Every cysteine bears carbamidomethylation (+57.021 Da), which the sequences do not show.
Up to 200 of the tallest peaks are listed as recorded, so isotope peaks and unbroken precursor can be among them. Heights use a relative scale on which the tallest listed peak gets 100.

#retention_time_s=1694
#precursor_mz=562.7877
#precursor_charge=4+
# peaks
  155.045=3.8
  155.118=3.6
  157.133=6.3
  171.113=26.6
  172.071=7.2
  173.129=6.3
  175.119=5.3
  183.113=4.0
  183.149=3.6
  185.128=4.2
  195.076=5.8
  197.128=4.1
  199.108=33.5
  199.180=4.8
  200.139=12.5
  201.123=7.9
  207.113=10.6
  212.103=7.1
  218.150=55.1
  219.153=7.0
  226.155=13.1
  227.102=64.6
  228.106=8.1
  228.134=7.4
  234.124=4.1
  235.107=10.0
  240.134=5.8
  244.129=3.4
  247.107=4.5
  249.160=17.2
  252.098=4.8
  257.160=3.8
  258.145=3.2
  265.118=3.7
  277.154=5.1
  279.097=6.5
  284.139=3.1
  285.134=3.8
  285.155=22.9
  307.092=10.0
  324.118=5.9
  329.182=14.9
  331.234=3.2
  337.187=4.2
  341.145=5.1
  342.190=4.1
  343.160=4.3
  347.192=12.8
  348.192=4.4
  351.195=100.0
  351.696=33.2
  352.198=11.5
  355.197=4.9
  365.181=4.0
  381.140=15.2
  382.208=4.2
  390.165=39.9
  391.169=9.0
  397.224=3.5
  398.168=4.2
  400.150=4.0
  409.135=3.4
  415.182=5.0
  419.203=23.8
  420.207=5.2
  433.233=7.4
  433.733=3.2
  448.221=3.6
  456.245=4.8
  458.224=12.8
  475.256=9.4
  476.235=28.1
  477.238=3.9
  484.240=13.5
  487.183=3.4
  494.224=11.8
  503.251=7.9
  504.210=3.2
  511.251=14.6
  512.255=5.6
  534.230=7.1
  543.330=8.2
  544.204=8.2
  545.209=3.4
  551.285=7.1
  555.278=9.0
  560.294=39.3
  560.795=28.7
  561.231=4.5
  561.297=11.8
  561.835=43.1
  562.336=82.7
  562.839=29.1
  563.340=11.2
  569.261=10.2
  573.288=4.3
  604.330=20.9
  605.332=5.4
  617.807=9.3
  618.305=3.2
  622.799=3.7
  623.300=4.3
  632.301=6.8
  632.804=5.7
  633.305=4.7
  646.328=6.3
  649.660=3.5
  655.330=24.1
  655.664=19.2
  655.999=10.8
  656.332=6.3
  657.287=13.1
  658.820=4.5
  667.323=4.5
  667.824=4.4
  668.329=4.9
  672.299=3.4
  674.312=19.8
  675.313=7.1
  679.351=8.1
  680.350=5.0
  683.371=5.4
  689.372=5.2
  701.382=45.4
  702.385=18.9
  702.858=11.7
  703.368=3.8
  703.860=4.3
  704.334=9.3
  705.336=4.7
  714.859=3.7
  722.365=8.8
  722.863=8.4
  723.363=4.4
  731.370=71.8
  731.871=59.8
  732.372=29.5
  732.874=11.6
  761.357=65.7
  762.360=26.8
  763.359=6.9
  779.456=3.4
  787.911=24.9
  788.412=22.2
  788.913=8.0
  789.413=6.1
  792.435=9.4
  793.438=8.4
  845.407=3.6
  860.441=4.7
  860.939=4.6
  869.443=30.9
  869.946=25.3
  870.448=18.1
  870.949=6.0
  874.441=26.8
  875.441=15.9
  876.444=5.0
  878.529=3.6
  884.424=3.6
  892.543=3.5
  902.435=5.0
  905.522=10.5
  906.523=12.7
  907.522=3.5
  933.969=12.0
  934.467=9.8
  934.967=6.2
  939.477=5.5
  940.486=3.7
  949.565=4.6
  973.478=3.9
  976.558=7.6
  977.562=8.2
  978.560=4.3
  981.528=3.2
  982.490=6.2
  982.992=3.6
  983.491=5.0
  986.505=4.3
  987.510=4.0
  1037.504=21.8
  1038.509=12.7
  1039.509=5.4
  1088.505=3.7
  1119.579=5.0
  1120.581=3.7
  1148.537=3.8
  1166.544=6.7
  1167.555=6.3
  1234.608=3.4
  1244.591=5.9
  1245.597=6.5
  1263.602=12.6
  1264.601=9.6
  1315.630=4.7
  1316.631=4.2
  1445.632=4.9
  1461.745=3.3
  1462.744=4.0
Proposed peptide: IGNPEYIGGIDFRDPKEEAK
Chance of being right: 99%
Mods: none; Monoisotopic mass: 2247.1172 Da; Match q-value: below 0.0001; Source protein: 5'-nucleotidase (nutA, B6EHI5); Species: Aliivibrio salmonicida; Observed mass: 2247.122 Da; Order not fixed by the main ion series: I1-G2, G9-I10, F12-D14, A19-K20
Fragment annotation:
ion	m/z
y6++	351.20
y13++	731.37
internal PE	227.10
y13++ iso1	731.87
y2	218.15
y6	701.38
internal PEY	390.17
y9++	560.29
internal PE-CO	199.11
y6++ iso1	351.70
y15++	869.44
y13++ iso2	732.37
y9++ iso1	560.80
y4	476.24
b2	171.11
y15++ iso1	869.95
y14++	787.91
y17+++	655.33
internal DFR	419.20
b3	285.16
y14++ iso1	788.41
y5	604.33
b6	674.31
y17+++ iso1	655.66
y6 iso1	702.39
y15++ iso2	870.45
internal YI-CO	249.16
y3-H2O	329.18
b5	511.25
internal PKEE	484.24
internal PK	226.16
b6-NH3	657.29
y4-H2O	458.22
y3	347.19
y2-H2O	200.14
y16++	933.97
b5-NH3	494.22
y9++ iso2	561.30
y12++	702.86
y13++ iso3	732.87
y6++ iso2	352.20
y17+++ iso2	656.00
y16++ iso1	934.47
y10++	617.81
internal PKEEA	555.28
internal PEY iso1	391.17
y13-H2O++	722.37
y13-H2O++ iso1	722.86
internal PE iso1	228.11
y14++ iso2	788.91
y2-NH3	201.12
internal PEYI	503.25
internal IGG	228.13
internal GN	172.07
b6 iso1	675.31
internal NP	212.10
y9-H2O++	551.29
internal DFRD	534.23
y2 iso1	219.15
y17+++ iso3	656.33
y17++	982.49
y16++ iso2	934.97
y14++ iso3	789.41
y15++ iso3	870.95
internal KE-H2O	240.13
b5 iso1	512.26
y6-H2O	683.37
y5 iso1	605.33
internal DFR iso1	420.21
internal NPE	341.15
internal YI	277.15
y9	1119.58
y17++ iso2	983.49
internal PKE	355.20
y15-H2O++	860.44
y15-H2O++ iso1	860.94
y3 iso1	348.19
y13-H2O++ iso2	723.36
internal GGID	343.16
b4	382.21
internal GNPE	398.17
internal PKE-H2O	337.19
y6-H2O++	342.19
b4-NH3	365.18
y13 iso1	1462.74
y17-H2O++	973.48
y4 iso1	477.24
a3	257.16
y9 iso1	1120.58
y17++ iso1	982.99
y10	1234.61
y13	1461.75
y10++ iso1	618.31
internal NPEY	504.21
internal KE	258.15

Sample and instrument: The sample material stems from Aliivibrio salmonicida LFI1238. Recorded for this sample: strain: LFI1238; medium: minimal medium with 1% beta-chitin as sole carbon source; time: mid-exponential phase. Digested with trypsin. Mass spectrometer: Q Exactive. Fragmentation method: HCD.